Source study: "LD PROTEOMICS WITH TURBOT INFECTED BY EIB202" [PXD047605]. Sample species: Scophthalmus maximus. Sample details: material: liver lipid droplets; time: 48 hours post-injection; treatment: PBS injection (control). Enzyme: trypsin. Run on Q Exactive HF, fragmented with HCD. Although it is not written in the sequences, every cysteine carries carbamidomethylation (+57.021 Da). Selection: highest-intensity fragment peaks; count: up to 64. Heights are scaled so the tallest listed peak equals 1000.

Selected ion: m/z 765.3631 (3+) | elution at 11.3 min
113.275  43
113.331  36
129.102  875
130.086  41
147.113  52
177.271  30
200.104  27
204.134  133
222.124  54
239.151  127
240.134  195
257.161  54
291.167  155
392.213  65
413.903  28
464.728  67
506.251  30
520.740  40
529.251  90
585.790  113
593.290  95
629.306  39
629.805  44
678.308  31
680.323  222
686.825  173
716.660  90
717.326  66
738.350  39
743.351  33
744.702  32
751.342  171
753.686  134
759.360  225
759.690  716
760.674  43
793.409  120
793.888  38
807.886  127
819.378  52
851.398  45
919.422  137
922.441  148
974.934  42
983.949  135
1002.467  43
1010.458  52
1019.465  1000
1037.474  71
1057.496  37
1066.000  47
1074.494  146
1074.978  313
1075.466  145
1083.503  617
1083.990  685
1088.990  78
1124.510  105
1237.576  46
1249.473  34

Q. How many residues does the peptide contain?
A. 21 residues long.

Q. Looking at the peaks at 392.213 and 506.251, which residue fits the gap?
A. Spacing 114.038 -> asparagine (N), residue mass 114.043.

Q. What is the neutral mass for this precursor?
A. Subtract 1.00728 from the m/z and multiply the result by 3: 2293.067 Da.

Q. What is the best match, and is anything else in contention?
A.
- KQAEAERDELSDELSSNTSGK	near certain, 99%

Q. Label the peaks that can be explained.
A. 129.102 [y1-H2O] | 130.086 [y1-NH3] | 147.113 [y1] | 200.104 [int. QA] | 204.134 [y2] | 239.151 [b2-H2O] | 240.134 [b2-NH3] | 257.161 [b2] | 291.167 [y3] | 392.213 [y4] | 464.728 [b8^2] | 506.251 [y5] | 520.740 [b9-NH3^2] | 529.251 [b9^2] | 585.790 [b10^2] | 593.290 [y6] | 629.306 [b11^2] | 629.805 [b11^2 M+1] | 678.308 [b12-NH3^2] | 680.323 [y7] | 686.825 [b12^2] | 751.342 [b13^2] | 759.360 [precursor-H2O^3] | 759.690 [precursor-NH3^3] | 793.409 [y8] | 807.886 [b14^2] | 819.378 [y15^2] | 851.398 [b15^2] | 919.422 [y17^2] | 922.441 [y9] | 974.934 [y18-H2O^2] | 983.949 [y18^2] | 1002.467 [b18^2] | 1010.458 [y19-H2O^2] | 1019.465 [y19^2] | 1037.474 [y10] | 1057.496 [b9] | 1074.494 [b20^2] | 1074.978 [y20-NH3^2] | 1083.503 [y20^2] | 1124.510 [y11] | 1237.576 [y12]